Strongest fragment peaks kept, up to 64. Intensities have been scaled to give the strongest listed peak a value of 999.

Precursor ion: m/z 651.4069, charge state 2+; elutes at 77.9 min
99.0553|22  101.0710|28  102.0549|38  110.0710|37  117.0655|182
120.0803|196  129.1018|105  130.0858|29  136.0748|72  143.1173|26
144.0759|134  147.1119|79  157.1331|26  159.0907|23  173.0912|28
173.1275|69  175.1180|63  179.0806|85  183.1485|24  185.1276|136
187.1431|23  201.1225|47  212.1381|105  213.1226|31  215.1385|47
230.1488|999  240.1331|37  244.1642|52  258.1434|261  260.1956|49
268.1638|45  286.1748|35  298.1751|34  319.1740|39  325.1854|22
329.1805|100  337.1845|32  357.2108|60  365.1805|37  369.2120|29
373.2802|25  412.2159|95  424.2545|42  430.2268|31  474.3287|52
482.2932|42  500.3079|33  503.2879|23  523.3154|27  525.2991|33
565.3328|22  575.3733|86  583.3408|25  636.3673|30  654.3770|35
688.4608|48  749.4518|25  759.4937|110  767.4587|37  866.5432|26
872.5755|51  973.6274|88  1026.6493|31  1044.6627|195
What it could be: {"[Carbamidomethyl]-SIATLAITTLLK": "65%"}
Assignments:
230.1488	a2
258.1434	b2
1044.6627	y10
117.0655	a1
185.1276	int. IA
759.4937	y7
129.1018	y1-18
329.1805	b3
412.2159	b4-18
973.6274	y9
575.3733	y5
147.1119	y1
357.2108	int. ATLA
474.3287	y4
872.5755	y8
260.1956	y2
688.4608	y6
215.1385	int. TL
268.1638	int. IAT-18
240.1331	b2-18
286.1748	int. IAT
525.2991	b5-18
430.2268	b4
1026.6493	y10-18
130.0858	y1-17
173.0912	int. AT
157.1331	int. IA-28
373.2802	y3
187.1431	int. TL-28

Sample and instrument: The sample was obtained from Phaeodactylum tricornutum. Sample details: material: cells. The proteins were cleaved with trypsin. Instrument of acquisition: Q Exactive Plus.